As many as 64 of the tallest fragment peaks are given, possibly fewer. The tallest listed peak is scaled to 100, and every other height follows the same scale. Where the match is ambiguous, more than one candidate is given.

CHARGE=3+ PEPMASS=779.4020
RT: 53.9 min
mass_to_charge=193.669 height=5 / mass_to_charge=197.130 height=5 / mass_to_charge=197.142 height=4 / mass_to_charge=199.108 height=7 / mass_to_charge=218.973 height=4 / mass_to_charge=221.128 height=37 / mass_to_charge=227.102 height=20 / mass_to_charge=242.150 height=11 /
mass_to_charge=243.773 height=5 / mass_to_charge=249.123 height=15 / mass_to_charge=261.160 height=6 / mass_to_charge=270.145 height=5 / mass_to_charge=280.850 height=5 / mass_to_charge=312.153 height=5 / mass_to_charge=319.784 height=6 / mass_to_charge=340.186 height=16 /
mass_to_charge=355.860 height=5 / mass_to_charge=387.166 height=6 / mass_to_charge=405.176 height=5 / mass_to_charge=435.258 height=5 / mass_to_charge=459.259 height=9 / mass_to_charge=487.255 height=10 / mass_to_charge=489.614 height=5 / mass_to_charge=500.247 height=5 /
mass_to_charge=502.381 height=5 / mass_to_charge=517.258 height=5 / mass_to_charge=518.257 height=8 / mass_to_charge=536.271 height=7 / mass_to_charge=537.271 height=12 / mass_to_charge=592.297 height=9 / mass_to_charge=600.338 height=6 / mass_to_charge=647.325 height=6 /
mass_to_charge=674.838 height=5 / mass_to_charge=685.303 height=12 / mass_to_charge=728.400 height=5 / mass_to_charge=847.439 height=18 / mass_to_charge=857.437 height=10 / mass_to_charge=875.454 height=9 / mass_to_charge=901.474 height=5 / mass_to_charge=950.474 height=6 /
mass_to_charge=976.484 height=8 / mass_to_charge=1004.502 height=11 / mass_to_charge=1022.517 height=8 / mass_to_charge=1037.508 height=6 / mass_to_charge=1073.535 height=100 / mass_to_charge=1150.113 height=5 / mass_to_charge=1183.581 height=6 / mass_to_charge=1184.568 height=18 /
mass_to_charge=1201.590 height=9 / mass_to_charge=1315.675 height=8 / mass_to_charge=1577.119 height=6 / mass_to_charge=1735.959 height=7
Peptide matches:
- TFSSLPELFIQPESLEEIEK: 0.90
Theoretical neutral mass: 2335.1835 Da | Error: +0.3 ppm | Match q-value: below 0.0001 | Protein: D-arabinono-1,4-lactone oxidase (CTHT_0014270, G0S1N8) | Position in protein: 41-60 | Protein's organism: Chaetomium thermophilum | Neutral mass: 2335.184 Da | Stretches of unproven order: T1-F2, S3-L5, P6-L8, S14-L15, E16-K20
Annotated peaks:
ion	m/z
y5	647.33
y7	847.44
y8	976.48
y9	1073.54
y9^2	537.27
y10	1201.59
b2	249.12
b5	536.27
b8	875.45
b9	1022.52
y10-H2O	1183.58
y10-NH3	1184.57
y10-H2O^2	592.30
b4-H2O	405.18
b5-H2O	518.26
b8-H2O	857.44
b9-H2O	1004.50
a2	221.13
int PE-CO	199.11
int PE	227.10
int IQ	242.15
int LF	261.16
int LPE	340.19
int PELF	487.26
int PELFI	600.34
int PESLEE	685.30
int PELFIQ	728.40

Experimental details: Sample species: Thermochaetoides thermophila. Conditions of this sample: material: purified mitochondrial complex I. The protease here was trypsin. Spectra were recorded on Orbitrap Fusion Lumos using HCD fragmentation.